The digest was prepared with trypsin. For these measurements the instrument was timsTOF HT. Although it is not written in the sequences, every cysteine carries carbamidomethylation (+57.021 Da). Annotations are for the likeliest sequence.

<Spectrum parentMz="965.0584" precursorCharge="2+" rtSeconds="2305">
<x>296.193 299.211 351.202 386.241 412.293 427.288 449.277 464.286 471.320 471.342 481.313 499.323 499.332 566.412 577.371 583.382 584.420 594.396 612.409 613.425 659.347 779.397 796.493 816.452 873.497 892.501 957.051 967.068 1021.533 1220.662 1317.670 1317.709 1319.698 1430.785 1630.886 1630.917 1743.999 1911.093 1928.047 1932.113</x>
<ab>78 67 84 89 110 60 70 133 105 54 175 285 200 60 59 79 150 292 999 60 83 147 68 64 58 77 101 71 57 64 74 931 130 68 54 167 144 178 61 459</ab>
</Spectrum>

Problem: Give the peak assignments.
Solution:
449.277  y4+
779.397  y7+
1220.662  y11+
1317.709  y12+
659.347  y12++
1430.785  y13+
1630.886  y15+
1743.999  y16+
299.211  b3+
386.241  b4+
499.323  b5+
612.409  b6+
796.493  b8+
481.313  b5-H2O+
594.396  b6-H2O+
584.420  a6+

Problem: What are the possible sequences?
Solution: GKISILPSLQLSQDSSKK
Estimated probability: 99%

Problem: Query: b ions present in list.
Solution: b3, b4, b5, b6 and b8.

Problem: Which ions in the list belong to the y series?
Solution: y4, y7, y11, y12, y13, y15 and y16.